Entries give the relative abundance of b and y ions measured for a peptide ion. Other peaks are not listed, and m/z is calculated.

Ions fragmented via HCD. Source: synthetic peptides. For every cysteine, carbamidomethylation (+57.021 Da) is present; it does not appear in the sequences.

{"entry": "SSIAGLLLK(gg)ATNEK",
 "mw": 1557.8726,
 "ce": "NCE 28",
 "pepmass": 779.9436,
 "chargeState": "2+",
 "x": [147.11,175.07,276.16,288.16,359.19,390.20,416.21,459.26,491.25,515.80,529.30,562.28,572.34,600.85,636.37,642.38,692.91,736.43,755.47,804.42,917.51,997.60,1030.59,1068.64,1143.67,1169.69,1200.69,1271.73,1283.73,1384.82,1412.77],
 "ab": [7,5,8,33,20,21,16,3,31,6,28,59,4,14,36,23,18,5,9,83,100,14,91,8,23,5,76,38,2,2,3],
 "annotation": ["y1+","b2+","y2+","b3+","b4+","y3+","b5+","y7++","y4+","y8++","b6+","y5+","y9++","y10++","y11++","b7+","y12++","y13++","b8+","y6+","y7+","b9+","y8+","b10+","y9+","b11+","y10+","y11+","b12+","y12+","b13+"]}

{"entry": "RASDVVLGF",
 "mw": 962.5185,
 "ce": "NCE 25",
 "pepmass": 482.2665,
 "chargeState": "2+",
 "x": [166.09,223.11,314.67,315.18,336.19,371.22,399.73,430.20,529.27,628.34,741.43,798.45],
 "ab": [44,68,6,2,20,8,4,4,19,100,76,36],
 "annotation": ["y1+","y2+","b6++","b3+","y3+","b7++","b8++","b4+","b5+","b6+","b7+","b8+"]}

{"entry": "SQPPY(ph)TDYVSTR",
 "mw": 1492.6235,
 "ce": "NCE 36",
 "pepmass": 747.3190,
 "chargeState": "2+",
 "x": [175.12,216.10,276.17,363.20,462.27,591.25,625.33,639.77,740.36,841.41,1084.43,1181.49,1278.54],
 "ab": [7,9,2,8,4,71,17,100,5,10,9,19,12],
 "annotation": ["y1+","b2+","y2+","y3+","y4+","y9++","y5+","y10++","y6+","y7+","y8+","y9+","y10+"]}